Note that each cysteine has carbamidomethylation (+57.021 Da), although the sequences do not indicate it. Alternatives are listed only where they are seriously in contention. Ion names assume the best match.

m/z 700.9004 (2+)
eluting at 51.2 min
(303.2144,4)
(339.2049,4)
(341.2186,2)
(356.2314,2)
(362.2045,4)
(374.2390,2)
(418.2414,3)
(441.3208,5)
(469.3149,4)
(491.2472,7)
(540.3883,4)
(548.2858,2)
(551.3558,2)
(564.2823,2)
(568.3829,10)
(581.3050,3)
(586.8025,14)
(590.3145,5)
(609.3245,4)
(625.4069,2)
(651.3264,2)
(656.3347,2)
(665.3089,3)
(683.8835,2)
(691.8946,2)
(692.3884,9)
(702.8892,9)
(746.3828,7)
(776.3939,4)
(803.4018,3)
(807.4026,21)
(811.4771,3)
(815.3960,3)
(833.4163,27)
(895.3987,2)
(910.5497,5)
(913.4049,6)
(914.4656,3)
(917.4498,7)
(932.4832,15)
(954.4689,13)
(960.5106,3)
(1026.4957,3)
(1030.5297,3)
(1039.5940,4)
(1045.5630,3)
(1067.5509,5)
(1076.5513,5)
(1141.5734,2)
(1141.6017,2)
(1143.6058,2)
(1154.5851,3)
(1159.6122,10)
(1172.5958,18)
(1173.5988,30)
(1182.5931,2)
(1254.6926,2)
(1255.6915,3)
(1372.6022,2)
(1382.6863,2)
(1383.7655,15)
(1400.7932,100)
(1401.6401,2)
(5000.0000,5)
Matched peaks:
y3 +NTK: 362.2045
y4 +E: 491.2472
y5 +V: 590.3145
y6 +W: 776.3939
y7 +G: 833.4163
y8 +V: 932.4832
y9 +L: 1045.5630
y10 +N: 1159.6122
b3 +KLN: 356.2314
b4 +L: 469.3149
b5 +V: 568.3829
b6 +G: 625.4069
b7 +W: 811.4771
b8 +V: 910.5497
b9 +E: 1039.5940
b11 +NT: 1254.6926
y7-H2O: 815.3960
y8-H2O: 914.4656
y10-H2O: 1141.6017
b3-NH3: 339.2049
b5-NH3: 551.3558
a4: 441.3208
a5: 540.3883
p-H2O^2+: 691.8946
p-NH3^2+: 692.3884
p: 1400.7932
int(LNL): 341.2186
b11 iso1: 1255.6915
First choice: KLNLVGWVENTK
Confidence: confident
Runners-up: nothing close
Molecular formula: C64H105N17O18
Mass error: +2.8 ppm
Explained intensity: 53%
Source protein: acylphosphatase (XAT740_LOCUS37675, A0A815QME5)
Order taken from the database: K1-L2, N10-T11

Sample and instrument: Sample from Adineta vaga. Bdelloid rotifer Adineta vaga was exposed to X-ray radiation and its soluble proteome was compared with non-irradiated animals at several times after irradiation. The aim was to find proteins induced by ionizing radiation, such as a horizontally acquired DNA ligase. The sample: material: whole animal soluble protein extract. Digestion enzyme: trypsin. The instrument was timsTOF Pro.